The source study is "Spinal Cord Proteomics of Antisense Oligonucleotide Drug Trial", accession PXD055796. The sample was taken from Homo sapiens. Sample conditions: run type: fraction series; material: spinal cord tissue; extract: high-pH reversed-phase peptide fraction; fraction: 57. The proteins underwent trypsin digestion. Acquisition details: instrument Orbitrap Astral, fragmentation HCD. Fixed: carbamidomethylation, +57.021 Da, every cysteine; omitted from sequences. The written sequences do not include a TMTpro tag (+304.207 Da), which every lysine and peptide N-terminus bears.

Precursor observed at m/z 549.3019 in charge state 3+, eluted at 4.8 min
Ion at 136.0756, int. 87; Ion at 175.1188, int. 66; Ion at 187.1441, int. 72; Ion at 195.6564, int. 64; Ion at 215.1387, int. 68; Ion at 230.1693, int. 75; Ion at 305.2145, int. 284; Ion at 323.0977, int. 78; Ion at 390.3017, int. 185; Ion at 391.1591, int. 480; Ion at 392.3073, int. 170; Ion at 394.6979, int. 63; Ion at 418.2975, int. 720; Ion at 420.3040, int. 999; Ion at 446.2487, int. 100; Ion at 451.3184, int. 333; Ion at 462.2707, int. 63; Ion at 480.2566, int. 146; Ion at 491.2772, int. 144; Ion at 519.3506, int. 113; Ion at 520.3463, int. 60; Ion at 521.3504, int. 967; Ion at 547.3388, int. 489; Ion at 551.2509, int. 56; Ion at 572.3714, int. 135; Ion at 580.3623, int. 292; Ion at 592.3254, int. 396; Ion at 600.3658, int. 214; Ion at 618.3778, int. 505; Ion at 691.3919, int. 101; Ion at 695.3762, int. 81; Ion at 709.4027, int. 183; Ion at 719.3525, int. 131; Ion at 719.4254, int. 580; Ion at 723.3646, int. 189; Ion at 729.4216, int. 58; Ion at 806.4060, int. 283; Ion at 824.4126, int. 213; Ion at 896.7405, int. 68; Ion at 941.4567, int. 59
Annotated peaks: {"b3": 592.3254, "y1": 451.3184, "y2": 580.3623, "whole tag": 305.2145, "b5-H2O": 806.4060, "b5": 824.4126, "b4": 723.3646, "y3": 709.4027, "b2": 491.2772, "y3-H2O": 691.3919, "y5++": 462.2707}
Likeliest peptide: ADTMTLEEK
Chance of being right: 99%
Mods: only the fixed ones
Elemental formula: C58[13C]14H122N12[15N]4O24S
Explained intensity: 26%
Backbone bonds with an ion: 7 of 8
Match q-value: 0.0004
Protein match: Neuronal-specific septin-3 (SEPTIN3, Q9UH03)
Position in protein: 209-217
Observed mass: 1644.884 Da